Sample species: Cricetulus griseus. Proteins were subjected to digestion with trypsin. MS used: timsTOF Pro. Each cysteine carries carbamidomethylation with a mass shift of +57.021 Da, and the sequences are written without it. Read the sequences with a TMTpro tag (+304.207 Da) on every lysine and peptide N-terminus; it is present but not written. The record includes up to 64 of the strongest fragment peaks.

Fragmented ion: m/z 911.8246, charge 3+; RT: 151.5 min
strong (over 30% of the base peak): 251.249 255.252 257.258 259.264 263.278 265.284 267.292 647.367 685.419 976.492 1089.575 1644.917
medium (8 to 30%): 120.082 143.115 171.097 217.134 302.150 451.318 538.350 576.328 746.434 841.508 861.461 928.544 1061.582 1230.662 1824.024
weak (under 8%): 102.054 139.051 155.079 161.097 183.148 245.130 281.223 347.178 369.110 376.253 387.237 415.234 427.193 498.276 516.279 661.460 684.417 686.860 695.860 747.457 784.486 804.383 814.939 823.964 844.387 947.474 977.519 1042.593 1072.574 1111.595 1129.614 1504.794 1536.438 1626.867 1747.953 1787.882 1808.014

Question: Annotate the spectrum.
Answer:
| m/z | ion |
|---|---|
| 451.318 | y1 |
| 538.350 | y2 |
| 685.419 | y3 |
| 784.486 | y4 |
| 841.508 | y5 |
| 928.544 | y6 |
| 1129.614 | y8 |
| 1230.662 | y9 |
| 376.253 | b1 |
| 576.328 | b3 |
| 647.367 | b4 |
| 746.434 | b5 |
| 861.461 | b6 |
| 976.492 | b7 |
| 1089.575 | b8 |
| 1111.595 | y8-H2O |
| 1626.867 | y13-H2O |
| 1061.582 | a8 |
| 302.150 | internal-PFG |
| 415.234 | internal-IPFG |
| 516.279 | internal-PFGIT |
| 102.054 | Imm-E |
| 120.082 | Imm-F |

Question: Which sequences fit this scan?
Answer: AAEAVDDIPFGITSNSGVFSK
Probability correct: 99%